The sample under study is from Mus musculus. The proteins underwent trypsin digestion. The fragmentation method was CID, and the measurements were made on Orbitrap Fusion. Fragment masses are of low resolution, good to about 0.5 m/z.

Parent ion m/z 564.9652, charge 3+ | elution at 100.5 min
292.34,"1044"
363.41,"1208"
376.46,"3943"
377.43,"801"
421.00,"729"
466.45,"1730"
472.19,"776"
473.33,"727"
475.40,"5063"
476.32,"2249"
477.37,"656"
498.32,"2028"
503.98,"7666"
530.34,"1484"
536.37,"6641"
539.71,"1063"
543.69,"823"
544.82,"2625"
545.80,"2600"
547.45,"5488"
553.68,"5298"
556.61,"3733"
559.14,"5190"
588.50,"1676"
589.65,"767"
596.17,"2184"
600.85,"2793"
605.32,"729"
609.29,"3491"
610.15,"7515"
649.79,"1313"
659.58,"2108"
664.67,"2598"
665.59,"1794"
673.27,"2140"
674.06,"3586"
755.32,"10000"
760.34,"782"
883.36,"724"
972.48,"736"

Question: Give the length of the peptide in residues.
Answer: 12 residues in total.

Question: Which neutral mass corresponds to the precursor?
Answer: Evaluating 3 × (m/z − 1.00728) gives 1691.874 Da.

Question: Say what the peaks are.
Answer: 363.41 -> y4^2, 376.46 -> y1, 377.43 -> y1 isotope, 421.00 -> y5^2, 475.40 -> y2, 503.98 -> y10^3, 536.37 -> y11^3, 553.68 -> b9^2, 559.14 -> p-18^3, 588.50 -> y3, 589.65 -> y3 isotope, 605.32 -> b5, 609.29 -> y8^2, 659.58 -> b11^2, 664.67 -> y9-18^2, 673.27 -> y9^2, 755.32 -> y10^2

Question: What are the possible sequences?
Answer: SPYQEFTDHLVK[TMT6plex] (very strong)

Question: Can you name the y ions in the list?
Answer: y1, y2, y3, y4, y5, y8, y9, y10 and y11.

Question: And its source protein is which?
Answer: Small ribosomal subunit protein uS5 (Rps2, P25444), residues 264 to 275.